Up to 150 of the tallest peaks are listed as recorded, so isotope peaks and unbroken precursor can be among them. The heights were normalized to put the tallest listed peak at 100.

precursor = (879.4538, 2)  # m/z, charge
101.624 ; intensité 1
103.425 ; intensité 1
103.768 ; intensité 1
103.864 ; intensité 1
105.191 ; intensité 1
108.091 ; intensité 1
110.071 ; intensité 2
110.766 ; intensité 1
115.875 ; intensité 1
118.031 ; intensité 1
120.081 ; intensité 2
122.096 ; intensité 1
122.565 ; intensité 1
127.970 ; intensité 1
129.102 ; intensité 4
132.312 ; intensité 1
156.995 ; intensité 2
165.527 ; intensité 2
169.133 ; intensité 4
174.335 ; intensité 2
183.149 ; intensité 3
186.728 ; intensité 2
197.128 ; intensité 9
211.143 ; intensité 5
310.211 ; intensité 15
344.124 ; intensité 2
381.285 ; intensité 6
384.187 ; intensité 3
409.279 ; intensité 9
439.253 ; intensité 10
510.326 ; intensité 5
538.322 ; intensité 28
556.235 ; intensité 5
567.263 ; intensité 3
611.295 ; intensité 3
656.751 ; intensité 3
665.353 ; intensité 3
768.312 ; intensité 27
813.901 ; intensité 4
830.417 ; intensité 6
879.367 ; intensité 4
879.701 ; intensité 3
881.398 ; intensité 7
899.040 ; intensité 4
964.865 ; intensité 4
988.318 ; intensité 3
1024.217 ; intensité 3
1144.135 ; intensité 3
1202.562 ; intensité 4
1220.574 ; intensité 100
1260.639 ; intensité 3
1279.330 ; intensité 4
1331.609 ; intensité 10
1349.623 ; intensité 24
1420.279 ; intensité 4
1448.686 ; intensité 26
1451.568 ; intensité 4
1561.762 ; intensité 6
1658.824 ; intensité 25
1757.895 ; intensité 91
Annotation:
y3 +HDL 384.187
y5 +GD 556.235
y7 +PD 768.312
y8 +L 881.398
y11 +PEI 1220.574
y12 +E 1349.623
y13 +V 1448.686
y14 +I 1561.762
y15 +P 1658.824
b2 +VP 197.128
b3 +I 310.211
b4 +V 409.279
b5 +E 538.322
b15++ 813.901
y11-H2O 1202.562
y12-H2O 1331.609
a2 169.133
a4 381.285
a5 510.326
prec 1757.895
PI-CO internal 183.149
PI internal 211.143
PIVE internal 439.253
Imm-H 110.071
Leading candidate: VPIVEPEILPDGDHDL
Probability: 0.99
Mods: none
Chemical formula: C79H124N18O27
Monoisotopic mass: 1756.8883 Da
Precursor error: +2.7 ppm
Matched intensity: 83%
Backbone bonds with an ion: 10 of 15
Observed mass: 1756.893 Da
Residues the ladder does not order: P6-I8, P10-D11, G12-D13, H14-D15

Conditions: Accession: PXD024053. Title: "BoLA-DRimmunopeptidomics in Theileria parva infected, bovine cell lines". The biological source of the sample is Bos taurus. The analysis was done without digesting the sample with a protease.